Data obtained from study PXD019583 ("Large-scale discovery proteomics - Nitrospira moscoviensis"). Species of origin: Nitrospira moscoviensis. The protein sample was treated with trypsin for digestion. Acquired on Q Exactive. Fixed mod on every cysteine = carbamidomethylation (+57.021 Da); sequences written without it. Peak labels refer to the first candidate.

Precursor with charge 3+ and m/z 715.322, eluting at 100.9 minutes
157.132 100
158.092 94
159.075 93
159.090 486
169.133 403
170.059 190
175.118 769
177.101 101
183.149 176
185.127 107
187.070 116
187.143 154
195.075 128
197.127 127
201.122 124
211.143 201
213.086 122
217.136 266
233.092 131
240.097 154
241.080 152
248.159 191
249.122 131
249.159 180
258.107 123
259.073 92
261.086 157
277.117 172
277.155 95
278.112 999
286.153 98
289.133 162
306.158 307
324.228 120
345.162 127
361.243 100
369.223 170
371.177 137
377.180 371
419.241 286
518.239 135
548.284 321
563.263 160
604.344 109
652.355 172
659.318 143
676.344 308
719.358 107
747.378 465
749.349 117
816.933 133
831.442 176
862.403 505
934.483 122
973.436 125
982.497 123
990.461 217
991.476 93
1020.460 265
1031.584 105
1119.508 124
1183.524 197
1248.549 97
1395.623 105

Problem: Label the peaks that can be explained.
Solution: {"175.118": "y_1 +R", "306.158": "y_2 +M", "419.241": "y_3 +L", "548.284": "y_4 +E", "676.344": "y_5 +Q", "747.378": "y_6 +A", "862.403": "y_7 +D", "990.461": "y_8 +Q", "1119.508": "y_9 +E", "1248.549": "y_10 +E", "1395.623": "y_11 +F", "278.112": "b_2 +YN", "377.180": "b_3 +V", "563.263": "b_4 +W", "158.092": "y_1-NH3", "289.133": "y_2-NH3", "659.318": "y_5-NH3", "973.436": "y_8-NH3", "261.086": "b_2-NH3", "159.075": "internal DA-CO", "187.070": "internal DA", "240.097": "internal EQ-H2O", "249.122": "internal FE-CO", "258.107": "internal EQ", "277.117": "internal FE", "286.153": "internal VW", "159.090": "imm W"}

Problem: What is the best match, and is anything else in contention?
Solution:
1. YNVWWFEEQDAQELMR | confident